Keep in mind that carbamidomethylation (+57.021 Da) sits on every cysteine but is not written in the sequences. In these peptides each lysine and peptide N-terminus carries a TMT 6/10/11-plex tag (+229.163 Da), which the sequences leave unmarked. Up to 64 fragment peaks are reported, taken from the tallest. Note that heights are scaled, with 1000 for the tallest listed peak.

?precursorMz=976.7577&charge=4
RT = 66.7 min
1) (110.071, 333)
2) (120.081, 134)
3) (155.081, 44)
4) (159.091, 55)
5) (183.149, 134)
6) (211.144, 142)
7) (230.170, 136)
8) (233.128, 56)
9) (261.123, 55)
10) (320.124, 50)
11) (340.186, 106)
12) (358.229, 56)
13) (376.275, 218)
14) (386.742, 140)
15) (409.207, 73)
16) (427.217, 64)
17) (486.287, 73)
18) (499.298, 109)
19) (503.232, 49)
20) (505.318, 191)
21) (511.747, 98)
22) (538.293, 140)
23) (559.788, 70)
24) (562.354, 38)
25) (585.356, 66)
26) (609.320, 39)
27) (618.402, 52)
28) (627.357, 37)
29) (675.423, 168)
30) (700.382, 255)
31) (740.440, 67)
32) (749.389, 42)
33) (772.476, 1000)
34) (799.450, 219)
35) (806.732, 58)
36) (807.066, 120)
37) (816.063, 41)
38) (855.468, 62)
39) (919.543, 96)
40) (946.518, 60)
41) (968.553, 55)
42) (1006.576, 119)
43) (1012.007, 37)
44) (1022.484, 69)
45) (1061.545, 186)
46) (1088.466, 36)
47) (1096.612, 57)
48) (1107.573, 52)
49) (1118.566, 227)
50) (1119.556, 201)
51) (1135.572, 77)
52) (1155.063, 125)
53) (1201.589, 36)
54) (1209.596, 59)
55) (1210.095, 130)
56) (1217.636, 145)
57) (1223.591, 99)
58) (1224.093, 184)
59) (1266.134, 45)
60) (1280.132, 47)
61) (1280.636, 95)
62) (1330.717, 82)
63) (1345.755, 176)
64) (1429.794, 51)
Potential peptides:
1. QQVDVFDGVLVCTGHHTDAHLPLESFPGIEK | 99%
Modifications: only the fixed ones; Molecular formula: C169[13C]8H273N43[15N]2O52S; Calculated mass: 3903.0031 Da; Precursor error: -0.4 ppm; Cleavages seen: 22 of 30; Source protein: Flavin-containing monooxygenase 5 (Fmo5, P97872); Protein positions: 136-166; Species: Mus musculus; Order not shown by the fragments: C12-T13, G14-A19, P22-E24
Fragment ions: 110.071: H immonium; 120.081: F immonium; 155.081: int. PG; 183.149: int. LP-CO; 211.144: int. LP; 230.170: tag ion; 320.124: int. FDG; 340.186: int. PLE; 358.229: b1; 376.275: y1; 386.742: y5 2+; 427.217: int. PLES; 486.287: b2; 505.318: y2; 585.356: b3; 618.402: y3; 675.423: y4; 700.382: b4; 772.476: y5; 799.450: b5; 816.063: b20 3+; 919.543: y6; 946.518: b6; 1006.576: y7; 1061.545: b7; 1107.573: y18 2+; 1118.566: b8; 1155.063: b19 2+; 1217.636: b9; 1223.591: b20 2+; 1224.093: b20 2+ M+1; 1280.132: b21 2+; 1280.636: b21 2+ M+1; 1330.717: b10; 1345.755: y10; 1429.794: b11

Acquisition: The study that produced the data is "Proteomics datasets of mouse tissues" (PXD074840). The sample derives from Mus musculus. Sample conditions: strain: C57BL/6N; sex: male and female mixed in TMT set. Digestion: trypsin. MS instrument: Orbitrap Exploris 240 | fragmentation: HCD.